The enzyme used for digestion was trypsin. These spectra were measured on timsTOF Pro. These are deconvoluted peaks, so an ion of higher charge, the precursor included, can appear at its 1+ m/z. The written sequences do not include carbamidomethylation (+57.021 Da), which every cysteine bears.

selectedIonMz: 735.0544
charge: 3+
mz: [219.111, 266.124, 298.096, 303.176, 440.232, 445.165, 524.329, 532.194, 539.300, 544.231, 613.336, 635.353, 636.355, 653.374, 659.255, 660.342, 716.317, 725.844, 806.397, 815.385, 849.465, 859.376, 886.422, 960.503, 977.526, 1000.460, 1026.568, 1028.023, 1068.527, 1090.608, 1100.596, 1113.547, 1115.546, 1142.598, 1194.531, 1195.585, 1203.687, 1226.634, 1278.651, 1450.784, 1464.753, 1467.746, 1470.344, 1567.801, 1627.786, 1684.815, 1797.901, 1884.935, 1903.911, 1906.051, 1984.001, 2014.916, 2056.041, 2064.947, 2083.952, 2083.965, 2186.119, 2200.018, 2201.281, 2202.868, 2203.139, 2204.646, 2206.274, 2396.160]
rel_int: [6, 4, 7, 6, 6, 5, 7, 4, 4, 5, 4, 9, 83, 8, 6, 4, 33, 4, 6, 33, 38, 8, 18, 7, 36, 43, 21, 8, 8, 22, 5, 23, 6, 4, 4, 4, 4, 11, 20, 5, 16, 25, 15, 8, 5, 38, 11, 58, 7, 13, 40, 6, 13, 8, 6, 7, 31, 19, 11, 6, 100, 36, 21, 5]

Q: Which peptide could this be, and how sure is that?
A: CHFSALVANIIQNVPVHQR
Est. probability: 0.99

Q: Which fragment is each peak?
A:
298.10	b2
303.18	y2
440.23	y3
445.17	b3
532.19	b4
539.30	y4
636.36	y5
716.32	b6
815.39	b7
849.47	y7
886.42	b8
960.50	y8-NH3
977.53	y8
1000.46	b9
1090.61	y9
1113.55	b10
1203.69	y10
1226.63	b11
1567.80	b14
1906.05	y17
2203.14	p

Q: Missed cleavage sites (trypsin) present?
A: None present.

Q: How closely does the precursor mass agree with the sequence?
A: Using the theoretical m/z of 735.0566, one obtains an error of -3.0 ppm.

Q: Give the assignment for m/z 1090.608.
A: What appears at m/z 1090.608 is y9, namely the last 9 residues (IQNVPVHQR), charge 1+.